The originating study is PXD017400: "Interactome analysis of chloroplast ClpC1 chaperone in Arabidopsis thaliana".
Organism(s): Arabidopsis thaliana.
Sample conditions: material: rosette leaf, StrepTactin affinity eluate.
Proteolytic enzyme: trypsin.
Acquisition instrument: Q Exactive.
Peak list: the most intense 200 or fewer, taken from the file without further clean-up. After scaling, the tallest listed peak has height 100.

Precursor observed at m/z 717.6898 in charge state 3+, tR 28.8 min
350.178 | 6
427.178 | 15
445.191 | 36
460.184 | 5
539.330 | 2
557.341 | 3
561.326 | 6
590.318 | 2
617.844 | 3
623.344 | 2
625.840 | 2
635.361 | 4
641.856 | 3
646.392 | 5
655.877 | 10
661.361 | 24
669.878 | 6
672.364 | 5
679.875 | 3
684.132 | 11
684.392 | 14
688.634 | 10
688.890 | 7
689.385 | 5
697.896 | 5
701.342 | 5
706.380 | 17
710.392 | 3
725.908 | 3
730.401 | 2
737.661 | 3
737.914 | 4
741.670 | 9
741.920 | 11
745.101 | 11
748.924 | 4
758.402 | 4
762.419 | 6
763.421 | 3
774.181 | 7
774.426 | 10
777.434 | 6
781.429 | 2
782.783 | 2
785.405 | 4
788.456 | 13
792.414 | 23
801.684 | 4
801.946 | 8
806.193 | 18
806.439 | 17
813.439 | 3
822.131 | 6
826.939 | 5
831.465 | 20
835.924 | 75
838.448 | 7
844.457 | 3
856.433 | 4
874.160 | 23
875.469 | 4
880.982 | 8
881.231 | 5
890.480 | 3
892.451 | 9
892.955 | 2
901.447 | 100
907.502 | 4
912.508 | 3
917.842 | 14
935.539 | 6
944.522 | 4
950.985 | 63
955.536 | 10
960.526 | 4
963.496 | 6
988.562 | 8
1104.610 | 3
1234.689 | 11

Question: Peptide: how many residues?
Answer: 18 residues in total.

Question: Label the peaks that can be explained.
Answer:
m/z 623.344: y5
m/z 907.502: y7
m/z 561.326: y9²⁺
m/z 625.840: y10²⁺
m/z 661.361: y11²⁺
m/z 792.414: y13²⁺
m/z 835.924: y14²⁺
m/z 901.447: y15²⁺
m/z 950.985: y16²⁺
m/z 350.178: b3
m/z 762.419: y6-NH3
m/z 890.480: y7-NH3
m/z 1104.610: y9-NH3
m/z 826.939: y14-H2O²⁺
m/z 892.451: y15-H2O²⁺
m/z 763.421: y6-NH3+i
m/z 892.955: y15-H2O²⁺+i

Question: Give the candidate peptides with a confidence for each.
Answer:
1) SYVMSFDAETLQRYATIR	very strong

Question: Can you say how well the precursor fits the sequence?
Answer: Calculation gives m/z 717.6895, hence an error of +0.4 ppm.

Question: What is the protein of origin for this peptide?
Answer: UV-B-induced protein At3g17800, chloroplastic (At3g17800, Q9LVJ0), residues 330 to 347 (other genes whose proteins hold it: 3).

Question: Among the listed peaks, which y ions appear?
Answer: y5, y7, y9, y10, y11, y13, y14, y15 and y16.